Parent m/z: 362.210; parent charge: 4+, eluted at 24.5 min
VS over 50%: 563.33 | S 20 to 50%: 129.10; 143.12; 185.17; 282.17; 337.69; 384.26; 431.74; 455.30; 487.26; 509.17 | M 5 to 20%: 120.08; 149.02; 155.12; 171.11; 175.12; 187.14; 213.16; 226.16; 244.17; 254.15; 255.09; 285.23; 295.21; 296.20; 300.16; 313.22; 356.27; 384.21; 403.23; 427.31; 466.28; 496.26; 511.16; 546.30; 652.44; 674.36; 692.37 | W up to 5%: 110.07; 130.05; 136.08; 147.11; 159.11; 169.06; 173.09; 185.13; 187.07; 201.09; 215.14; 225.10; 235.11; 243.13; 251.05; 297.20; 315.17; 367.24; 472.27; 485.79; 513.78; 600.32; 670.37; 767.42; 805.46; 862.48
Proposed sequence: KLAAAEGLEPKYR [99%]
Modified residues: none
Elemental formula: C65H108N18O19
Bond coverage: 9 of 12
Observed mass: 1444.811 Da
Fragment matches:
ion	m/z
y1	175.12
y3	466.28
y4	563.33
y4^2	282.17
y5	692.37
y6	805.46
y6^2	403.23
y7	862.48
y7^2	431.74
y8^2	496.26
b3	313.22
b4	384.26
b5	455.30
y4-NH3	546.30
y5-H2O	674.36
y5-H2O^2	337.69
y8-H2O^2	487.26
b3-H2O	295.21
b3-NH3	296.20
b4-NH3	367.24
a3	285.23
a4	356.27
internal-GL-CO	143.12
internal-EG-H2O	169.06
internal-GL	171.11
internal-AE-CO	173.09
internal-LA	185.13
internal-EG	187.07
internal-AE	201.09
internal-LE-CO	215.14
internal-PK	226.16
internal-LE	243.13
internal-EGL	300.16
imm(Y)	136.08

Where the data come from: Organism of origin: Homo sapiens. Cleaved with trypsin. The fragmentation method was HCD.